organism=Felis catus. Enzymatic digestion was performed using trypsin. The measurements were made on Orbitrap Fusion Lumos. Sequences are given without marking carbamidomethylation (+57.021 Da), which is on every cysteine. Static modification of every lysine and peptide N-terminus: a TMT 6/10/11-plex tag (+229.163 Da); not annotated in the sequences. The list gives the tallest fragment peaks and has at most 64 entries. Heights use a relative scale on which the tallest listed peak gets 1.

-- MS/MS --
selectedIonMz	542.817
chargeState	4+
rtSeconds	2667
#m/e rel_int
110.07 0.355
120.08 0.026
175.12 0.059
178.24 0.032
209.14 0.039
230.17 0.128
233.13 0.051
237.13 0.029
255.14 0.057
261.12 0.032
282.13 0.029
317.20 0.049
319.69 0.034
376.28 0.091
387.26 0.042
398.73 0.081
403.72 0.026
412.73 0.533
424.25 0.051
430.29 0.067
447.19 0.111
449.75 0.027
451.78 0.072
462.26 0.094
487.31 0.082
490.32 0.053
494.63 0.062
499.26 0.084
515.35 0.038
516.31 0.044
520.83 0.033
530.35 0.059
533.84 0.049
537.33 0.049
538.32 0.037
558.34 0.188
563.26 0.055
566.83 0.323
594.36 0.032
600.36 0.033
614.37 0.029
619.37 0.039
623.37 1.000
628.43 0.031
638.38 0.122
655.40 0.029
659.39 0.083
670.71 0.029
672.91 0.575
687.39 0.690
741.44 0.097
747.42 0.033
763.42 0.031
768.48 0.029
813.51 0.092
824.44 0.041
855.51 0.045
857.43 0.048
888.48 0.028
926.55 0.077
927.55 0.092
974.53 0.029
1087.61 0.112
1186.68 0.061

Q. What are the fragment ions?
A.
376.28: y1 +K
387.26: y4++ +QLR
451.78: y5++ +E
516.31: y6++ +E
566.83: y7++ +T
623.37: y8++ +L
672.91: y9++ +V
741.44: y10++ +H
494.63: y10+++
317.20: b1 +S
430.29: b2 +L
487.31: b3 +G
558.34: b4 +A
687.39: b5 +E
824.44: b6 +H
412.73: b6++
462.26: b7++ +V
515.35: y2-NH3
628.43: y3-NH3
614.37: y8-H2O++
403.72: b6-H2O++
888.48: b14-NH3++
530.35: a4
659.39: a5
538.32: parent-H2O++++
209.14: int(HV-CO)
237.13: int(HV)
110.07: Imm-H
230.17: cleaved tag

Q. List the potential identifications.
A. SLGAEHVLTEEQLRK (prob. 0.99)

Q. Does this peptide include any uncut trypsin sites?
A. Count: 1. Location: after R14.

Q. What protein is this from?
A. Enoyl-[acyl-carrier-protein] reductase, mitochondrial (MECR, A0ABI8A2T1), residues 230 to 244.

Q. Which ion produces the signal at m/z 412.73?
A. That's b6++ at m/z 412.73, in other words the first 6 residues (SLGAEH), charge 2+.

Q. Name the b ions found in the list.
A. b1, b2, b3, b4, b5, b6 and b7.